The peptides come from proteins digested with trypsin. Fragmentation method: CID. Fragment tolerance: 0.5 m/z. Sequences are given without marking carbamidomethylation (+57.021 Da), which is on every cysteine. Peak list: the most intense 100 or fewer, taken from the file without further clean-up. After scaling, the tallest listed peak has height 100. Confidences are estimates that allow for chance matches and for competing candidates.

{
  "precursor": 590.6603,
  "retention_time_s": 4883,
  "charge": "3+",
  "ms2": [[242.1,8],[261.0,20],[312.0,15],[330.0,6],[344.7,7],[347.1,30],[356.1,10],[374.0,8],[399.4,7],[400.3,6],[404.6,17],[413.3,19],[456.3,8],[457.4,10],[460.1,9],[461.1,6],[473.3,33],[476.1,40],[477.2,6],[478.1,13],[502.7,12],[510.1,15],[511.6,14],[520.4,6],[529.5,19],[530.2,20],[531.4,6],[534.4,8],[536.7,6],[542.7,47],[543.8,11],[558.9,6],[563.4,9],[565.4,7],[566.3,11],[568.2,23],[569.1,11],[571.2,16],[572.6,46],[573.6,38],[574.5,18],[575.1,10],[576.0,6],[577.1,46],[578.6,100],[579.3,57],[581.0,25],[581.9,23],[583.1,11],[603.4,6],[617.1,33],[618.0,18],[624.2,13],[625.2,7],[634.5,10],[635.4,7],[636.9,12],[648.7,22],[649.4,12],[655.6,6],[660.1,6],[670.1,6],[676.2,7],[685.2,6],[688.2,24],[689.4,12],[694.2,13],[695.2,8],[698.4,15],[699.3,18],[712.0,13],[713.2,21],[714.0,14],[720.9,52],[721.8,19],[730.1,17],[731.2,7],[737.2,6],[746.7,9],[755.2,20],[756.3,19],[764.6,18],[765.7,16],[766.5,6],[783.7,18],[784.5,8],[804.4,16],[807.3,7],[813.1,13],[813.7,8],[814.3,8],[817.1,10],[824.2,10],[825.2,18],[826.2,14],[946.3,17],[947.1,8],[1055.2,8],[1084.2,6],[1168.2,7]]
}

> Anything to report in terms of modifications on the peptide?
No, none to report.

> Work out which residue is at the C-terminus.
K, that is, lysine.

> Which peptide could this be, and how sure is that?
ELSPATLLSQLNEIGGK
Chance of being right: 99%

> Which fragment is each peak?
720.9 (y14++); 577.1 (b11++); 617.1 (y6); 473.3 (y9++); 261.0 (y3); 530.2 (y10++); 413.3 (b8++); 764.6 (y15++); 636.9 (y12++); 634.5 (b12++); 330.0 (b3)